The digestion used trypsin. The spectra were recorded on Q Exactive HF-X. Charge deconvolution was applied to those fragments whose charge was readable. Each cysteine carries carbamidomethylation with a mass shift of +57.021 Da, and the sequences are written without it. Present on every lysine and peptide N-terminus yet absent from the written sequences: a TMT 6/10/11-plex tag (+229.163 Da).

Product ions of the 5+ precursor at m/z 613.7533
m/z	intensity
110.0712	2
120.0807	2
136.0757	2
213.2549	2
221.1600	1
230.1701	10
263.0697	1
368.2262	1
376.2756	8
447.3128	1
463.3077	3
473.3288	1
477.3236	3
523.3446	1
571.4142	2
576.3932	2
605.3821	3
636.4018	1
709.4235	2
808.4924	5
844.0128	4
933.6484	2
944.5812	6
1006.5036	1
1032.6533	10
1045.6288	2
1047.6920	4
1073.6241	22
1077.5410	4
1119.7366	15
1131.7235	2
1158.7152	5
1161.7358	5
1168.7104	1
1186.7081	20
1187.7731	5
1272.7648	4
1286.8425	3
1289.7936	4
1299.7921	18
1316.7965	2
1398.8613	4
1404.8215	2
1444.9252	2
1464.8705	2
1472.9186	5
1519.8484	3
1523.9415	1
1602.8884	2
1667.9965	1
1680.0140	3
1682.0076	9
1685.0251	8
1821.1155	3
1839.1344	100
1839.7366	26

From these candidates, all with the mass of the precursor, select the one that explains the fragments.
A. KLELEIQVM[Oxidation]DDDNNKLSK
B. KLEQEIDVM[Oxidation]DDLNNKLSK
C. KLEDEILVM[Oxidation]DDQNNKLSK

C. Ion matches (b and y): 6 for A, 6 for B and 14 for C.

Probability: 0.99
Fragment matches: intact tag at 230.1701 | y1 at 376.2756 | y2 at 463.3077 | y3 at 576.3932 | y7-H2O++ at 636.4018 | y4 at 933.6484 | b4 at 944.5812 | a5 at 1045.6288 | y5 at 1047.6920 | b5 at 1073.6241 | a6 at 1158.7152 | y6 at 1161.7358 | b6 at 1186.7081 | y7-NH3 at 1272.7648 | y7 at 1289.7936 | b7 at 1299.7921 | b8 at 1398.8613 | y8 at 1404.8215 | y9 at 1519.8484 | y10-CH4SO at 1602.8884